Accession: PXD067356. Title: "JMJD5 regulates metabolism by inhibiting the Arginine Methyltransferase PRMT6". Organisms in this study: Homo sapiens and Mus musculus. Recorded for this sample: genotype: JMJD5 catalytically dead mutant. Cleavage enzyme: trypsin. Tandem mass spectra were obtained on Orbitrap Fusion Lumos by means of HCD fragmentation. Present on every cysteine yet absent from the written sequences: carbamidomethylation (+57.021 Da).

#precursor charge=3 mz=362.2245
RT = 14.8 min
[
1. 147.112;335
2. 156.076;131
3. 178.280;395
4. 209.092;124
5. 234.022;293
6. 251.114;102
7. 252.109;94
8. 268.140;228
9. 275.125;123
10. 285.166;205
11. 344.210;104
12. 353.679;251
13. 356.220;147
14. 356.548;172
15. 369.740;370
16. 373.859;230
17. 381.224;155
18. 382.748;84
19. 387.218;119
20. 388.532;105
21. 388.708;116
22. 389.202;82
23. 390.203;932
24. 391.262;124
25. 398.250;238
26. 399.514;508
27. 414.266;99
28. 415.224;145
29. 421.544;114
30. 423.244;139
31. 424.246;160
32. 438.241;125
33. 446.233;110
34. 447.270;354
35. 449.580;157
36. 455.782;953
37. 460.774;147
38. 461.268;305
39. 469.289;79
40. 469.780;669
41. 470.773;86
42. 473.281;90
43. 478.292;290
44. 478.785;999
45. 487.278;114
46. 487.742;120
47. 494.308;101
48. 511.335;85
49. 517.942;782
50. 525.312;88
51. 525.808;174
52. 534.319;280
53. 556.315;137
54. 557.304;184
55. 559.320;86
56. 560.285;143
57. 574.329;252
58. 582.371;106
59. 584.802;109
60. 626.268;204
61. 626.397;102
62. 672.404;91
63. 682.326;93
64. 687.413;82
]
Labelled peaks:
147.112 → y1
574.329 → y5
687.413 → y6
344.210 → y6++
285.166 → b2
398.250 → b3
511.335 → b4
582.371 → b5
369.740 → b6++
469.780 → b8++
556.315 → y5-H2O
557.304 → y5-NH3
268.140 → b2-NH3
381.224 → b3-NH3
494.308 → b4-NH3
460.774 → b8-H2O++
461.268 → b8-NH3++
356.220 → p-H2O+++
356.548 → p-NH3+++
Peptide: QRLLARAEK - secure, 99%
Chemical formula: C46H85N17O13
Error: +0.4 ppm
Intensity explained: 28%
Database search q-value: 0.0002
Precursor neutral mass: 1083.652 Da
Residues whose order the peaks leave open: Q1-R2, A7-E8